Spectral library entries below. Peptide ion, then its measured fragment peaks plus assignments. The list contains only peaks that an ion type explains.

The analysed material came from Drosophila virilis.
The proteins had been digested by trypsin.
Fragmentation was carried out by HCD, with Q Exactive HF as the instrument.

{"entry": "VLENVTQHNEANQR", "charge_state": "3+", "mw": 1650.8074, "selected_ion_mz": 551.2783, "ms2": [[1097.518, 353, "y9"], [996.461, 275, "y8"], [868.401, 616, "y7"], [776.877, 230, "y13²⁺"], [731.345, 428, "y6"], [720.333, 576, "y12²⁺"], [711.325, 346, "y12-H2O²⁺"], [655.806, 373, "y11²⁺"], [617.301, 214, "y5"], [598.792, 82, "y10²⁺"], [549.260, 327, "y9²⁺"], [488.260, 212, "y4"], [434.705, 328, "y7²⁺"], [426.199, 69, "y7-NH3²⁺"], [357.178, 72, "int. LEN"], [343.163, 52, "int. ENV"], [303.177, 61, "y2"], [244.093, 282, "int. EN"], [243.134, 73, "int. LE"], [226.083, 85, "int. EN-H2O"], [215.138, 79, "int. LE-CO"], [213.161, 372, "b2"], [185.165, 1000, "a2"], [175.120, 64, "y1"]]}
Confidence in the match: very strong

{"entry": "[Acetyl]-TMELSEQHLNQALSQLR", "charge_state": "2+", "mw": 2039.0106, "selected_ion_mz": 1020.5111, "ms2": [[1523.782, 442, "y13"], [1307.706, 254, "y11"], [1179.670, 485, "y10"], [1042.618, 615, "y9"], [1011.996, 336, "precursor-NH3²⁺"], [929.515, 800, "y8"], [815.478, 286, "y7"], [616.382, 227, "y5"], [590.338, 241, "y10²⁺"], [503.292, 215, "y4"], [404.149, 1000, "b3"], [261.090, 367, "int. ME"], [257.096, 391, "b2-H2O"]]}
Confidence in the match: very strong